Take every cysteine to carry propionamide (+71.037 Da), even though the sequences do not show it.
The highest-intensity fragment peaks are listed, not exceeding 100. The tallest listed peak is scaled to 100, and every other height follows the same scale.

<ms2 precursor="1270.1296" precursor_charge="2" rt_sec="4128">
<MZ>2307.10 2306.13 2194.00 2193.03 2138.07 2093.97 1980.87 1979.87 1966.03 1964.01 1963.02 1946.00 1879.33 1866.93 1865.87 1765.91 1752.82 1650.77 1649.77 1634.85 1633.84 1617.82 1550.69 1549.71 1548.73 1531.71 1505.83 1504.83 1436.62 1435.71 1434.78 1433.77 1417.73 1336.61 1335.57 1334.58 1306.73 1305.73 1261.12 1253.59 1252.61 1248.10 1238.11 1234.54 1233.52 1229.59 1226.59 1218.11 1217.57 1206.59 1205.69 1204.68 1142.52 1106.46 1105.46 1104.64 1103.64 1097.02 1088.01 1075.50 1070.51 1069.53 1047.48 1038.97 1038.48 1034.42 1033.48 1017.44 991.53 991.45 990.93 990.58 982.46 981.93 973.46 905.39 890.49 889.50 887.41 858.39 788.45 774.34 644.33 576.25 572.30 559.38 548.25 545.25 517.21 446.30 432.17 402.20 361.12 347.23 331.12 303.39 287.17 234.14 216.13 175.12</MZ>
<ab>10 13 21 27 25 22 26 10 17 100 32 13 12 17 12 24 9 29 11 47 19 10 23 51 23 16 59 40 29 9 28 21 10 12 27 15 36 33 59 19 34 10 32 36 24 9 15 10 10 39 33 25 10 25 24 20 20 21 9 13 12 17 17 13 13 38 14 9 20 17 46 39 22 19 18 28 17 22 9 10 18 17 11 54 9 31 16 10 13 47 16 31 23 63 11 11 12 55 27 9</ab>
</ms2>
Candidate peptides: {"SKADCPTMEAQ(+0.98)TTLTTNDIVISK": "possible, 50%", "SKADCPTMEAQTTLTTN(+0.98)DIVISK": "unlikely, 15%", "anything else": "unlikely, 35%"}
Neutral mass: 2538.245 Da
Fragment assignments for the first candidate:
| m/z | ion |
|---|---|
| 216.13 | b(2)+ |
| 234.14 | y(2)+ |
| 287.17 | b(3)+ |
| 331.12 | internal-TND |
| 347.23 | y(3)+ |
| 361.12 | internal-ADC |
| 402.20 | b(4)+ |
| 432.17 | internal-TTND |
| 446.30 | y(4)+ |
| 559.38 | y(5)+ |
| 576.25 | b(5)+ |
| 774.34 | b(7)+ |
| 788.45 | y(7)+ |
| 889.50 | y(8)+ |
| 905.39 | b(8)+ |
| 981.93 | b(18)-H2O++ |
| 990.93 | b(18)++ |
| 1034.42 | b(9)+ |
| 1038.48 | b(19)-H2O++ |
| 1038.97 | b(19)-NH3++ |
| 1047.48 | b(19)++ |
| 1069.53 | y(19)++ |
| 1088.01 | b(20)-H2O++ |
| 1097.02 | b(20)++ |
| 1103.64 | y(10)+ |
| 1104.64 | y(10)+ iso1 |
| 1105.46 | b(10)+ |
| 1106.46 | b(10)+ iso1 |
| 1204.68 | y(11)+ |
| 1205.69 | y(11)+ iso1 |
| 1217.57 | y(22)-H2O++ |
| 1218.11 | y(22)-NH3++ |
| 1226.59 | y(22)++ |
| 1261.12 | parent-H2O++ |
| 1305.73 | y(12)+ |
| 1306.73 | y(12)+ iso1 |
| 1335.57 | b(12)+ |
| 1417.73 | y(13)-NH3+ |
| 1434.78 | y(13)+ |
| 1436.62 | b(13)+ |
| 1505.83 | y(14)+ |
| 1549.71 | b(14)+ |
| 1617.82 | y(15)-NH3+ |
| 1634.85 | y(15)+ |
| 1650.77 | b(15)+ |
| 1765.91 | y(16)+ |
| 1866.93 | y(17)+ |
| 1946.00 | y(18)-H2O+ |
| 1964.01 | y(18)+ |
| 1980.87 | b(18)+ |
| 2093.97 | b(19)+ |
| 2138.07 | y(19)+ |
| 2193.03 | b(20)+ |
| 2306.13 | b(21)+ |
| 2307.10 | y(21)-NH3+ |

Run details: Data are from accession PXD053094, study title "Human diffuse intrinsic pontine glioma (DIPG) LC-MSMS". The sample was prepared from Homo sapiens. Sample details: material: anti-Flag immunoprecipitate from whole-cell lysate; extract: Flag affinity pull-down, SDS-PAGE gel bands. The peptides come from proteins digested with trypsin. The peptide ions were fragmented by HCD; the mass spectrometer was Q Exactive HF.